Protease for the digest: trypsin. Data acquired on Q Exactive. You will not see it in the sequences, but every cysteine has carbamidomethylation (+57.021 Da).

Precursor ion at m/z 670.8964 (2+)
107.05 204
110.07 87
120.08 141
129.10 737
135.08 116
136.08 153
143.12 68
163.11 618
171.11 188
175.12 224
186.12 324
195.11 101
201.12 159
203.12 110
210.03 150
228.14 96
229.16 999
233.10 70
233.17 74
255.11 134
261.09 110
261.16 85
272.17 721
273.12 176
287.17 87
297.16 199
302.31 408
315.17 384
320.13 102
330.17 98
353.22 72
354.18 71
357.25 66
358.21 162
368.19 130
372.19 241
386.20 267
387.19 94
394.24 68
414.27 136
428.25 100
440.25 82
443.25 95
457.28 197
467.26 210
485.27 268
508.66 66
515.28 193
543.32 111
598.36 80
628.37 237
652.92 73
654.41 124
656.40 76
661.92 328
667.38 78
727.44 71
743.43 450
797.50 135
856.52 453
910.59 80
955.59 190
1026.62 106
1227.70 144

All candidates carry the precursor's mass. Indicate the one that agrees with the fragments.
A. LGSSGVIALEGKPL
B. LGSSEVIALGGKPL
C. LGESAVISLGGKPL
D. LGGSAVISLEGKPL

Candidate D: LGGSAVISLEGKPL. b and y ions with a match: 8 for A, 5 for B, 6 for C and 16 for D.

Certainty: near certain, 99%
Fragment annotation: 229.16 [y2] | 357.25 [y3] | 414.27 [y4] | 543.32 [y5] | 656.40 [y6] | 743.43 [y7] | 856.52 [y8] | 955.59 [y9] | 1026.62 [y10] | 1227.70 [y13] | 171.11 [b2] | 228.14 [b3] | 315.17 [b4] | 386.20 [b5] | 485.27 [b6] | 598.36 [b7] | 297.16 [b4-18] | 368.19 [b5-18] | 467.26 [b6-18] | 667.38 [b8-18] | 143.12 [a2] | 287.17 [a4] | 358.21 [a5] | 457.28 [a6] | 273.12 [internal GGSA] | 330.17 [internal SLE] | 387.19 [internal SLEG] | 428.25 [internal LEGK] | 443.25 [internal ISLE]